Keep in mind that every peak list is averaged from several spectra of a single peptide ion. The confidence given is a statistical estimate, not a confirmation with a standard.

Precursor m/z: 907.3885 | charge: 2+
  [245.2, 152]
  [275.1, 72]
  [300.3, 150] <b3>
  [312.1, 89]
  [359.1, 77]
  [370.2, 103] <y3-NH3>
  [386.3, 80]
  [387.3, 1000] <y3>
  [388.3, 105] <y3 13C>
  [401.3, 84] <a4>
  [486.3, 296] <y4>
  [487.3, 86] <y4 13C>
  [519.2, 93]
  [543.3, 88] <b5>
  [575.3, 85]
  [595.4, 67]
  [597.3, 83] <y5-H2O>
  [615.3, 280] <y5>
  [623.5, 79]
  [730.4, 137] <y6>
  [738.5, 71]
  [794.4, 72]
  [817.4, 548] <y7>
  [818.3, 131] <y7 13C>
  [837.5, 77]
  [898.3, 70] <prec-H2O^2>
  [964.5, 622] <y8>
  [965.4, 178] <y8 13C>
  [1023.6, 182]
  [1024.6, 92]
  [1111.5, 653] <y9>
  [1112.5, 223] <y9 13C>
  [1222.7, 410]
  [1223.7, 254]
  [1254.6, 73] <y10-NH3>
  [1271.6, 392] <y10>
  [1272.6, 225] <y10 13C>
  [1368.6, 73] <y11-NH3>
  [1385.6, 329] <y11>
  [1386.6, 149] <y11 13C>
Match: AIDENC[Carbamidomethyl]FFSDEVPDR
Certainty: near certain, 99%
Other contenders: none found
Calculated monoisotopic mass: 1812.7625 Da; Matched intensity: 76%; Cleavages seen: 10 of 14; Protein match: Diguanylate cyclase DgcP (dgcP, P76245); Protein positions: 80-94; Stretches of unproven order: A1-D3, P13-R15

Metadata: Sample origin: Escherichia coli. Acquired with HCD fragmentation. Fragment m/z values are accurate only to about 0.5.